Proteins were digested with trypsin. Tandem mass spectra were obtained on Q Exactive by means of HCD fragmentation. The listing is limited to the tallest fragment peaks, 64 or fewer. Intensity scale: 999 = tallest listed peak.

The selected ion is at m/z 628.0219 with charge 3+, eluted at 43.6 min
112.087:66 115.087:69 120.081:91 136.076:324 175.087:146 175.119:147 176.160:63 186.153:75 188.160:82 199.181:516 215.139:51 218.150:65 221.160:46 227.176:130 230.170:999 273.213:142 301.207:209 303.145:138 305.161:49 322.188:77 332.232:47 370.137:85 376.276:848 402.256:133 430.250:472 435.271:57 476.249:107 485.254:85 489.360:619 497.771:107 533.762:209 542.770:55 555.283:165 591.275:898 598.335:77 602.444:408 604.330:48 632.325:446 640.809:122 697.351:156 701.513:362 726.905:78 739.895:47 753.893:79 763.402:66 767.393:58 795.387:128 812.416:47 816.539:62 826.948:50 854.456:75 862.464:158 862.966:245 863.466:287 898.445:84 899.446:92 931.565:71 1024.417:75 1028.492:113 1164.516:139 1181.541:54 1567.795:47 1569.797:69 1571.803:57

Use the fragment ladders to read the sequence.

The precursor, m/z 628.0219 with charge state 3+, has neutral mass 1881.044 Da.

y-ion ladder, read starting at the C-terminus, from H2O plus a proton (19.018):
y1 376.276: +357.258 = K(+229.16)
y2 489.360: +113.084 = L/I
y3 602.444: +113.084 = L/I
y4 701.513: +99.069 = V
y5 816.539: +115.026 = D
y6 931.565: +115.026 = D
Remainder from the last y ion to MH+: 950.49 = a gap that this step does not resolve

b series read N-terminus first; origin at a proton (1.007):
b1 301.207: +300.200 = A with the terminal +229.16
b2 430.250: +129.043 = E
b 632.325: +202.075 = a gap that fits A + M, or D + S (order open)
b 795.387: +163.062 = Y
b 1181.541: +386.154 = a gap that this step does not resolve

Joining the ladders at b 795.387 and y 931.565: 156.11 = R

From these steps alone: (tmt)-AE(202.075 Da)YRDDVLLK(tmt). Leu and Ile weigh the same, so both are written L.

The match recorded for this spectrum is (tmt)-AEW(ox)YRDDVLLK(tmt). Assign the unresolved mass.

202.075: W(ox), 202.074 by calculation
Peptide mass: 1881.040 Da (calculated).

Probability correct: 90%
Peak labels: tag ion = 230.17 | b7++ = 591.28 | y1 = 376.28 | y2 = 489.36 | LL-CO internal = 199.18 | b2 = 430.25 | b3 = 632.33 | y3 = 602.44 | y4 = 701.51 | imm Y = 136.08 | b6++ = 533.76 | b1 = 301.21 | b9++ = 697.35 | a1 = 273.21 | b7-NH3 = 1164.52 | a2 = 402.26 | LL internal = 227.18 | b4 = 795.39 | b8++ = 640.81 | b5++ = 476.25 | b10++ = 753.89 | y9++ = 726.91 | y6 = 931.57 | imm R-NH3 = 112.09 | y5 = 816.54 | a4 = 767.39 | b7 = 1181.54 | a3 = 604.33